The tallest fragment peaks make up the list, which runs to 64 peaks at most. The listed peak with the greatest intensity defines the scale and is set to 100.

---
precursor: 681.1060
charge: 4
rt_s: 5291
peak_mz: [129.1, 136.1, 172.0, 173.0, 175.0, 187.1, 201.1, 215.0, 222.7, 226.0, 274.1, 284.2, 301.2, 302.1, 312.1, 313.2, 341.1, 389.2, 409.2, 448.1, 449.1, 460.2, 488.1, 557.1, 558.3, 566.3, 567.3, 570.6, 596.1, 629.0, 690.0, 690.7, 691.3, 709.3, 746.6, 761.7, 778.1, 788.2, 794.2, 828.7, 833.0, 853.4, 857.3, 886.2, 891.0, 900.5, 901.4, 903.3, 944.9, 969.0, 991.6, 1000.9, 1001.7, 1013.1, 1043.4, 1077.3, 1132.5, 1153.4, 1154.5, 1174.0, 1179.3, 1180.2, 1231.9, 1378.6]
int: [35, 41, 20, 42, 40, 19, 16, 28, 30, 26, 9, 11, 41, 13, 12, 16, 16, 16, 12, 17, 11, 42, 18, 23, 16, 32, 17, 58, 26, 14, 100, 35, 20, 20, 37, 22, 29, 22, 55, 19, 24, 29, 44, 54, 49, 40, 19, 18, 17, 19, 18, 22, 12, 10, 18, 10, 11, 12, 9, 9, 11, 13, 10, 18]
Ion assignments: 175.0 is y1 +R, 312.1 is y2 +H, 778.1 is y6, 891.0 is y7 +L, 1153.4 is y9 +YV, 1378.6 is y11 +PQ, 690.0 is y11++, 460.2 is y11+++, 746.6 is y12++ +L, 853.4 is y14++ +DV, 215.0 is b2 +LT, 557.1 is b5 +VKD, 903.3 is b8 +MQS, 566.3 is b10++ +LD, 886.2 is b8-NH3, 857.3 is b15-H2O++, 187.1 is a2, 788.2 is a7, 136.1 is immonium Y, 1154.5 is y9 isotope
Peptide: LTVKDMQSLDVLPQYVLHEAEHR, 99%
Elemental formula: C120H193N33O37S
Bond coverage: 12 of 22
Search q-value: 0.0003
Taxon: Xenopus laevis
Observed mass: 2720.395 Da
Residues whose order the peaks leave open: L1-T2, V3-D5, M6-S8, P13-Q14, Y15-V16, H18-E21

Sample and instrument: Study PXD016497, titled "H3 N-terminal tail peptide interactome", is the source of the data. Taxonomy: Xenopus laevis. Sample conditions: material: egg extract; extract: biotinylated H3.3 N-terminal tail peptide pull-down, streptavidin beads. The peptides come from proteins digested with trypsin. These are HCD spectra acquired on Orbitrap Fusion. The fragment scans are low resolution (about ±0.5 m/z).